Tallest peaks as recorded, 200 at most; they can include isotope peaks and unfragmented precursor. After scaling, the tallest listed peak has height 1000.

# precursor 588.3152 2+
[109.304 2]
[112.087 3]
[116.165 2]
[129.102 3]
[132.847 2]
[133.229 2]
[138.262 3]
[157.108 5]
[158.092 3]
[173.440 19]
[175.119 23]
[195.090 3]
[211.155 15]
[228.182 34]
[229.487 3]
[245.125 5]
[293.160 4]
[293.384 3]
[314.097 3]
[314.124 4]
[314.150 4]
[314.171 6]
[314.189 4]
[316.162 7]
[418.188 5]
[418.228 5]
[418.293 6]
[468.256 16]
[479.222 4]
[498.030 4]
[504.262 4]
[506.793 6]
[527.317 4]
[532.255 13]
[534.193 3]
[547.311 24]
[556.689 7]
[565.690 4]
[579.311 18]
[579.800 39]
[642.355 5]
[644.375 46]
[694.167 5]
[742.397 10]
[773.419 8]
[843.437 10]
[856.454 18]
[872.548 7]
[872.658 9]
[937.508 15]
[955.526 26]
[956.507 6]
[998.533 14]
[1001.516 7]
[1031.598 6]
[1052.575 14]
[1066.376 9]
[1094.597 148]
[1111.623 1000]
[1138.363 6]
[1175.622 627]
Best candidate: RVM[+15.9949]EPLTASR (confidence 90%)
Modifications: oxidation on M3
Elemental formula: C48H86N16O16S
Matched intensity: 42%
Bonds covered: 6 of 9
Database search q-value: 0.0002
Protein's organism: Homo sapiens
Precursor neutral mass: 1174.616 Da
Residues whose order the peaks leave open: R1-M3, A8-S9
Fragment assignments: 112.087 [immonium R-NH3], 157.108 [y1-H2O], 158.092 [y1-NH3], 175.119 [y1], 228.182 [a2], 245.125 [y2-NH3], 314.171 [y6-NH3++], 316.162 [y3-NH3], 468.256 [b4-CH4SO], 504.262 [a4], 532.255 [b4], 547.311 [y5], 579.311 [prec-H2O++], 579.800 [prec-NH3++], 644.375 [y6], 742.397 [b6], 773.419 [y7], 843.437 [b7], 856.454 [y8-CH4SO], 937.508 [b9-CH4SO], 955.526 [y9-CH4SO], 1001.516 [b9], 1175.622 [prec]

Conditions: Source organism: Homo sapiens. Prep note: protease digestion skipped. The instrument in this experiment was Orbitrap Fusion.